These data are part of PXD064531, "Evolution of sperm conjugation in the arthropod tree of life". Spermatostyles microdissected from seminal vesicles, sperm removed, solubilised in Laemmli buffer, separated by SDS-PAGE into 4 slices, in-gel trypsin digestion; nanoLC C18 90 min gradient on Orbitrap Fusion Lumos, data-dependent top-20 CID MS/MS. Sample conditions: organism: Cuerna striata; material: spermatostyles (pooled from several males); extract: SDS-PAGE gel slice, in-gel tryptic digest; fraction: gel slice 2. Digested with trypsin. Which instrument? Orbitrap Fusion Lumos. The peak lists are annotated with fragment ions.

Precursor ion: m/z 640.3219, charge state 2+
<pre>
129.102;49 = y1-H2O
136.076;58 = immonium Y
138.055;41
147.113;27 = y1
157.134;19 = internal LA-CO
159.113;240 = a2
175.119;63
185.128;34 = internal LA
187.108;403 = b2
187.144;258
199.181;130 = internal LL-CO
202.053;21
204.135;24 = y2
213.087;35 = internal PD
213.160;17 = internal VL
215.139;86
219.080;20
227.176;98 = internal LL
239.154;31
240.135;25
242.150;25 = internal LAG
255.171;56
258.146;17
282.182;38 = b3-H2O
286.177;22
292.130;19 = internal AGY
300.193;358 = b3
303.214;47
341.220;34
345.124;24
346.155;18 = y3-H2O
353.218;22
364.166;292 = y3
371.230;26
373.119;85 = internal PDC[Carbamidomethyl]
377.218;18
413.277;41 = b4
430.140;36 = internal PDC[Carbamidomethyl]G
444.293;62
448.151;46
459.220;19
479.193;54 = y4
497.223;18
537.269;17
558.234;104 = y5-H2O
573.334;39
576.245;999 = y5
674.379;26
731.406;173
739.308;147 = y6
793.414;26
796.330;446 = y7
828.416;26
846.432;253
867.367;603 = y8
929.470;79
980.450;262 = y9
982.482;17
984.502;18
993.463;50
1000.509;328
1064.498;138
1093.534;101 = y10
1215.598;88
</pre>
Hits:
  SVLLAGYPDC[Carbamidomethyl]GK [0.99]
PTMs: carbamidomethylation on C10
Molecular formula: C56H90N14O18S
Calculated monoisotopic mass: 1278.6278 Da
Precursor error: +1.1 ppm
Intensity explained: 68%
Backbone bonds with an ion: 10 of 11
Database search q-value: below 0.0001
From protein: ATPase AAA-type core domain-containing protein (g.40601, A0A1B6F8W8)
Observed mass: 1278.629 Da